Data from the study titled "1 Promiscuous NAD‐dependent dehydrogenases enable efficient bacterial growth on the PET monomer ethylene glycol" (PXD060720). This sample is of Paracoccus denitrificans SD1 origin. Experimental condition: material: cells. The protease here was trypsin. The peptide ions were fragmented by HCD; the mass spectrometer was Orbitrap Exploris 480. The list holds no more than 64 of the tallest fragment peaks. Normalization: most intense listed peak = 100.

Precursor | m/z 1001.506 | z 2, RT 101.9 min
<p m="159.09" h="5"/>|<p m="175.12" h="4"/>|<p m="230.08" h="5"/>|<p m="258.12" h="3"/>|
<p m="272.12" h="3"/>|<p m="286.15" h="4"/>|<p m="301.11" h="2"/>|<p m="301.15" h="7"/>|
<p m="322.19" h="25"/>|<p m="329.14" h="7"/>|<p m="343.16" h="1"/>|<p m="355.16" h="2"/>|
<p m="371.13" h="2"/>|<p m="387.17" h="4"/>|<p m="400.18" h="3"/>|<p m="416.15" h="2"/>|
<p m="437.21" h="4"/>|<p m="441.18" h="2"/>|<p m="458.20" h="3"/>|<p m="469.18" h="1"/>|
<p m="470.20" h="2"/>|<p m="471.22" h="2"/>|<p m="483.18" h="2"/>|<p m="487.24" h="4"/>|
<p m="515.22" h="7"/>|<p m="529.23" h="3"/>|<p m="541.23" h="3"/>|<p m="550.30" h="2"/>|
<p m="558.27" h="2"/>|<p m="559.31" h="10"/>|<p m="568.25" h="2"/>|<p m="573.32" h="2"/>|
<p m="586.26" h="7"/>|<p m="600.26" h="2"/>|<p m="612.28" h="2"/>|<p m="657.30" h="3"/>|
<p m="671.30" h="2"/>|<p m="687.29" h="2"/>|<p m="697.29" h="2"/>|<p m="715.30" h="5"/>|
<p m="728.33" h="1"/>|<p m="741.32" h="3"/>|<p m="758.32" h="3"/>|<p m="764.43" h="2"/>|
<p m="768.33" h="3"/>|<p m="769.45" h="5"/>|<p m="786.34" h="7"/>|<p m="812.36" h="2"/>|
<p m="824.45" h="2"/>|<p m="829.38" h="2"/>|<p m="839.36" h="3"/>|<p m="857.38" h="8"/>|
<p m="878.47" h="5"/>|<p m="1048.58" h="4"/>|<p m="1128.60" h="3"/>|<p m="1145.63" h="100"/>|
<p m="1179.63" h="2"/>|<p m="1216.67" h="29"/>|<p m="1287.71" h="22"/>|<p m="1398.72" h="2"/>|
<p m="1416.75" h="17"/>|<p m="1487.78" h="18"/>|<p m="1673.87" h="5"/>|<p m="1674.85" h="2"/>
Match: GGDVWAEAAPGLNTLIDFR
Match confidence: firm, 99%
Calculated monoisotopic mass: 2000.9956 Da | Bond coverage: 14 of 18 | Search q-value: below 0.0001 | Source protein: GTPase Obg (obg, A1B9C8) | Organism: Paracoccus denitrificans | Observed mass: 2000.997 Da | Order not fixed by the main ion series: G1-D3, G11-L12, T14-L15
Annotation:
  159.09 immonium W
  175.12 y1
  230.08 b3
  258.12 int. WA
  272.12 int. GDV
  286.15 int. VW
  301.15 a4
  322.19 y2
  329.14 b4
  343.16 int. AEAA
  387.17 int. WAE
  437.21 y3
  458.20 int. GDVW
  515.22 b5
  550.30 y4
  558.27 a6
  568.25 b6-18
  573.32 y10^2+
  586.26 b6
  697.29 b7-18
  715.30 b7
  764.43 y6
  768.33 b8-18
  786.34 b8
  829.38 a9
  839.36 b9-18
  857.38 b9
  878.47 y7
  1048.58 y9
  1128.60 y10-17
  1145.63 y10
  1216.67 y11
  1287.71 y12
  1416.75 y13
  1487.78 y14
  1673.87 y15